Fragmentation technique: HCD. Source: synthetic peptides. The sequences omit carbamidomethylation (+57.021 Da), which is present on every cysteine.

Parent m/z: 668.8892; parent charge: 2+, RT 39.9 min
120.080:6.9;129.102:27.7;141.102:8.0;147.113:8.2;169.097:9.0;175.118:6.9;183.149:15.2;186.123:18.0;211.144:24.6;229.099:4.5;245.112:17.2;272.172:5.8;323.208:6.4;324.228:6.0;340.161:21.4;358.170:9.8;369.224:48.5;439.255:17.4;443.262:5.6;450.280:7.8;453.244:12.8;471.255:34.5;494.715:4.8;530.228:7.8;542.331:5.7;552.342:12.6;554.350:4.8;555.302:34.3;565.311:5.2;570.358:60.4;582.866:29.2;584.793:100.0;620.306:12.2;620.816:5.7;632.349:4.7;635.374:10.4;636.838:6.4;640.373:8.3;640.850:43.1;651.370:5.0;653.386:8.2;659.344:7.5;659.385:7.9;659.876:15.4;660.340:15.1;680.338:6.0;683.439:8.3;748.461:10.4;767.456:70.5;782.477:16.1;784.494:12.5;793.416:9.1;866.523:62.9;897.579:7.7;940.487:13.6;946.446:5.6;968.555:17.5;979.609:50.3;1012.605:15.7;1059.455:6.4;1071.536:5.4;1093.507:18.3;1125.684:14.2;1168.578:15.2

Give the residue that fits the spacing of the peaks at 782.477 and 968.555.
For a gap of 186.078, the match is tryptophan (W), with residue mass 186.079.

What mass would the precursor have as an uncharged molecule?
The value is 1335.764 Da, the product of (m/z − 1.00728) and 2.

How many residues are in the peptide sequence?
Length: 12 residues.

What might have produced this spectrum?
GDGKLVVIWPPR
Conf.: confident

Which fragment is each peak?
y6 = 767.456; y7 = 866.523; y8 = 979.609; y3 = 369.224; b5 = 471.255; y4 = 555.302; y10^2 = 582.866; b4-H2O = 340.161; internal-GK = 186.123; b9 = 968.555; b8 = 782.477; b5-H2O = 453.244; b4 = 358.170; y11^2 = 640.373; y1 = 175.118; y2 = 272.172; a5 = 443.262; y9^2 = 554.350
Likely co-fragmented peptide: PLIDLTIPPKTK, charge 2, m/z 668.41; its peaks: y1 = 147.113; b2 = 211.144; b3 = 324.228; b4 = 439.255; b5 = 552.342; y5 = 570.358; b6 = 653.386; y6 = 683.439; y7 = 784.494; y8 = 897.579; y9 = 1012.605; y10 = 1125.684